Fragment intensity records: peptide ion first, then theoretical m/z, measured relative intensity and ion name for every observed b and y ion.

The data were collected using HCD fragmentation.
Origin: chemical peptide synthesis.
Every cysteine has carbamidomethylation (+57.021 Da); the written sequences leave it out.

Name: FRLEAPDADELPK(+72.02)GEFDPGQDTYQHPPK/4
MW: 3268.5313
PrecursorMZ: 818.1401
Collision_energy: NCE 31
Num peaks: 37
147.113 322 y1+
171.113 194 y3++
244.166 665 y2+
304.177 86 b2+
341.218 999 y3+
478.277 142 y4+
508.246 204 b9++
557.270 369 y9++
572.767 248 b10++
585.781 65 y10++
606.336 112 y5+
617.341 291 b5+
629.309 230 b11++
634.307 548 y11++
668.318 24 b17+++
671.650 267 y17+++
691.820 42 y12++
765.355 205 y13++
777.894 79 b13++
829.420 578 b7+
829.876 57 y14++
900.457 209 b8+
958.445 10 y16++
985.474 136 y8+
1006.971 362 y17++
1009.465 12 b26+++
1015.484 303 b9+
1050.500 22 b18++
1063.513 81 y18++
1144.527 642 b10+
1170.554 10 y10+
1200.553 49 b21++
1257.611 247 b11+
1267.607 797 y11+
1362.625 43 y24++
1382.634 101 y12+
1529.702 89 y13+

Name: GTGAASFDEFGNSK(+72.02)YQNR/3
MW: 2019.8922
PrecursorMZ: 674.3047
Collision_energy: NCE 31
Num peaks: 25
159.076 221 b2+
175.119 976 y1+
216.098 170 b3+
287.135 264 b4+
289.162 245 y2+
290.646 43 y4++
390.704 87 y5++
417.220 493 y3+
445.204 37 b6+
491.241 72 y7++
519.752 23 y8++
580.284 999 y4+
592.273 26 b7+
715.321 28 y11++
780.400 193 y5+
832.371 22 y13++
836.342 71 b9+
867.432 243 y6+
983.411 85 b10+
1038.496 166 y8+
1154.475 45 b12+
1185.565 82 y9+
1241.507 60 b13+
1314.607 31 y10+
1429.634 37 y11+

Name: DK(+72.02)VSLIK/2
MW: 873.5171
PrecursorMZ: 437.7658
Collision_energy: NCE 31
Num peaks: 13
147.113 717 y1+
260.197 336 y2+
308.171 27 b5++
316.150 650 b2+
373.281 120 y3+
380.252 116 y6++
415.219 178 b3+
460.313 610 y4+
502.251 55 b4+
559.381 999 y5+
615.335 54 b5+
728.419 11 b6+
759.497 53 y6+

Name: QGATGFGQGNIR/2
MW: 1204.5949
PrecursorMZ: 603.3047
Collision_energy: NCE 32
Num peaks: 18
175.119 667 y1+
186.087 396 b2+
257.124 349 b3+
288.203 103 y2+
358.172 38 b4+
396.212 87 y7++
402.246 34 y3+
424.722 17 y8++
459.267 344 y4+
475.246 140 y9++
562.262 34 b6+
587.326 173 y5+
644.347 999 y6+
791.416 471 y7+
848.437 794 y8+
949.485 475 y9+
1020.522 202 y10+
1077.544 152 y11+

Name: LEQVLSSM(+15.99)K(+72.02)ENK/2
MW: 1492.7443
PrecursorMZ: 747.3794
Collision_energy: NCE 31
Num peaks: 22
147.113 266 y1+
243.134 622 b2+
261.156 282 y2+
371.193 937 b3+
390.198 73 y3+
412.695 6 y6++
456.211 74 y7++
470.261 277 b4+
512.753 47 y8++
583.345 39 b5+
590.314 135 y4+
617.305 354 b10++
670.377 25 b6+
690.837 23 y11++
737.350 129 y5+
824.382 186 y6+
911.414 999 y7+
1024.498 945 y8+
1123.566 286 y9+
1251.625 117 y10+
1347.646 4 b11+
1380.667 11 y11+